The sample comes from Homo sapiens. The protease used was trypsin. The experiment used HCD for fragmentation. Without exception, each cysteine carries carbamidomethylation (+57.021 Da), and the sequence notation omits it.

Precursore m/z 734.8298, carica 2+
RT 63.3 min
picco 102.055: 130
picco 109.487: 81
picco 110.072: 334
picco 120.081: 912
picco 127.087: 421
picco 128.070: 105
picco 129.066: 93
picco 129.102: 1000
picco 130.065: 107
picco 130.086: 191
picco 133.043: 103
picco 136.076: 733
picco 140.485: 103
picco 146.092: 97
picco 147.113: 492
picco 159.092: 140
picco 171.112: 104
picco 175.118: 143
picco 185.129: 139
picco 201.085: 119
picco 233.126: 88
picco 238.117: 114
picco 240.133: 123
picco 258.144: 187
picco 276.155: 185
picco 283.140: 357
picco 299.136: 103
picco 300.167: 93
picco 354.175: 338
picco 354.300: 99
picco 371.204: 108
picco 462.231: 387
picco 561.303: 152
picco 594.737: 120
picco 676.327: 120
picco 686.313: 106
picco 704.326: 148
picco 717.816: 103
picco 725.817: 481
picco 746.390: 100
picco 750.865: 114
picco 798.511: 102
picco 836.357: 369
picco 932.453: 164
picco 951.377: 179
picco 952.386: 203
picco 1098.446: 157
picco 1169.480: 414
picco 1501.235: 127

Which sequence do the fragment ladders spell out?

The 2+ precursor at m/z 734.8298 corresponds to a neutral mass of 1467.645 Da.

y ladder, read from the C-terminal end, beginning with water plus a proton (19.018):
y1 147.113: +128.095 = K
y2 276.155: +129.042 = E
y3 462.231: +186.076 = W
y4 561.303: +99.072 = V
y5 676.327: +115.024 = D
y6 836.357: +160.030 = C(+57.02)
y7 951.377: +115.020 = D
y8 1098.446: +147.069 = F
y9 1169.480: +71.034 = A
What remains between the final y ion and the whole peptide (MH+)? 299.17 = a gap consistent with L/I + W

Here is the b series, read from the N-terminus and starting from a proton (1.007):
b2 300.167: +299.160 = a gap consistent with L/I + W
b3 371.204: +71.037 = A

Combined: <299.160>AFDCDVWEK. These steps give only the mass of each gap.

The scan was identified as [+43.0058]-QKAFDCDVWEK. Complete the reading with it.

- [+43.0058]-QK: calculated 299.159, observed 299.160
Peptide mass: 1467.645 Da (calculated).

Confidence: near certain, 99%
Labelled peaks: 129.102 [y1-H2O], 120.081 [immonium F], 147.113 [y1], 725.817 [parent-H2O²⁺], 1169.480 [y9], 462.231 [y3], 836.357 [y6], 283.140 [b2-NH3], 354.175 [b3-NH3], 952.386 [y7 iso1], 130.086 [y1-NH3], 258.144 [y2-H2O], 276.155 [y2], 951.377 [y7], 1098.446 [y8], 561.303 [y4], 159.092 [immonium W], 102.055 [immonium E], 676.327 [y5], 371.204 [b3], 133.043 [immonium C(cam)], 300.167 [b2]